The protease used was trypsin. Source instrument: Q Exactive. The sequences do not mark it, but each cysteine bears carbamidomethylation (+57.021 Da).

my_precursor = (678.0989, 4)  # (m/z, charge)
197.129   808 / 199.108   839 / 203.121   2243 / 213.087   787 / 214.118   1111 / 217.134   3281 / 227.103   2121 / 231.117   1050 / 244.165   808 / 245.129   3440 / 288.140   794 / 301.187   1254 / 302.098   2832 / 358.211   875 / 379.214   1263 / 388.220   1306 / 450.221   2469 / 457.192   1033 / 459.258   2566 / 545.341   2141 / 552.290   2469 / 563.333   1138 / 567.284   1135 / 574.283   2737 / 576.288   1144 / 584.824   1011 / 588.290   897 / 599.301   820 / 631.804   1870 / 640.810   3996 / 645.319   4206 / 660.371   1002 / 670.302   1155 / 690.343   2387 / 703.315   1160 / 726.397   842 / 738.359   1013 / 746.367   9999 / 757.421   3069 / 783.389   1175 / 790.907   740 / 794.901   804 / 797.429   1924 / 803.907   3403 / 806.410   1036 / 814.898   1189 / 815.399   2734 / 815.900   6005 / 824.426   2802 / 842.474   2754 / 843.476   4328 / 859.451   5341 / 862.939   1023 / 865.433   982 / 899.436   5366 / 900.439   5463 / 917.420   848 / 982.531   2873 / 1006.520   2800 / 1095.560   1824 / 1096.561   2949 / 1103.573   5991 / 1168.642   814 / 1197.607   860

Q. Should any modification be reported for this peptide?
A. Modifications to report: none.

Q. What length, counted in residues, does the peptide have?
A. Length: 26 residues.

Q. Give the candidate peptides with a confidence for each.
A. AKHELSSAPETEVNLPFITADASGPK [secure]

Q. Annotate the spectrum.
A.
  244.165 y2
  301.187 y3
  388.220 y4
  459.258 y5
  574.283 y6
  645.319 y7
  746.367 y8
  859.451 y9
  1006.520 y10
  1103.573 y11
  552.290 y11 2+
  824.426 b8
  576.288 b11 2+
  640.810 b12 2+
  690.343 b13 2+
  803.907 b15 2+
  806.410 b8-H2O
  567.284 b11-H2O 2+
  631.804 b12-H2O 2+
  738.359 b14-H2O 2+
  794.901 b15-H2O 2+
  199.108 internal PE-CO
  214.118 internal VN
  217.134 internal PF-CO
  227.103 internal PE
  245.129 internal PF
  358.211 internal LPF
  457.192 internal PETE
  670.302 internal PETEVN
Probable second peptide in the scan: IVNHVYAWGSGGTVHFPQPDGTLVR, 4+, precursor 677.60. Ions: y5 545.341, b5 563.333, y6 660.371, b6 726.397, y7 757.421, b7 797.429, y9 982.531